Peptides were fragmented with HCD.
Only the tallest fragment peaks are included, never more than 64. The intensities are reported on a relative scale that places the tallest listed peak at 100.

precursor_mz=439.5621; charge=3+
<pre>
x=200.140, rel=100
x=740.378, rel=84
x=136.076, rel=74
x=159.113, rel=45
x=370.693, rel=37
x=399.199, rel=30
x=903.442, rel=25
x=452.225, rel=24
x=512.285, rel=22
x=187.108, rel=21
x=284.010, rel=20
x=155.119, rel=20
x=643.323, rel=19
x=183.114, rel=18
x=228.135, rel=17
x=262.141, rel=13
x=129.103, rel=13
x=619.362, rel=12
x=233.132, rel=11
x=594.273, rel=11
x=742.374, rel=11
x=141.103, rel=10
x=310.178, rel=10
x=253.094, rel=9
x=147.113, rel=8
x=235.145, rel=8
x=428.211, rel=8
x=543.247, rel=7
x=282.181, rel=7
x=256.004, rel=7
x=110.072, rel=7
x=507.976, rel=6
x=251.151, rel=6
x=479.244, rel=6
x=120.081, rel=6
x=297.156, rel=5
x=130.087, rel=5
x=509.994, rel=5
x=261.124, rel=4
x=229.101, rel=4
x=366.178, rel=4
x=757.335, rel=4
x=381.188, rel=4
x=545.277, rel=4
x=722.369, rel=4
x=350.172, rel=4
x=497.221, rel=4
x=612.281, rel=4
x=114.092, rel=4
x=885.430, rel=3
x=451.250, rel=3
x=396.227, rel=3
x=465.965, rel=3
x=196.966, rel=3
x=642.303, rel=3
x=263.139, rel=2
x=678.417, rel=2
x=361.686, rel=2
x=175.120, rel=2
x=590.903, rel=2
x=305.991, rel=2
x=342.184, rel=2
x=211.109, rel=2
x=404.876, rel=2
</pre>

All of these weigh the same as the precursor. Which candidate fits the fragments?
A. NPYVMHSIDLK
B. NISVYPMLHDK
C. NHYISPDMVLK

B

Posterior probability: 0.99
Peaks accounted for:
147.11  y_1
262.14  y_2
399.20  y_3
512.29  y_4
643.32  y_5
740.38  y_6
370.69  y_6^2
903.44  y_7
452.23  y_7^2
545.28  y_9^2
228.14  b_2
129.10  y_1-18
130.09  y_1-17
381.19  y_3-18
722.37  y_6-18
361.69  y_6-18^2
885.43  y_7-18
211.11  b_2-17
297.16  b_3-18
396.23  b_4-18
200.14  a_2
159.11  internal-SV-28
187.11  internal-SV
229.10  internal-PM
235.15  internal-VY-28
251.15  internal-LH
253.09  internal-HD
261.12  internal-YP
263.14  internal-VY
342.18  internal-PML
350.17  internal-SVY
366.18  internal-LHD
479.24  internal-PMLH
497.22  internal-MLHD
594.27  internal-PMLHD
110.07  H immonium
136.08  Y immonium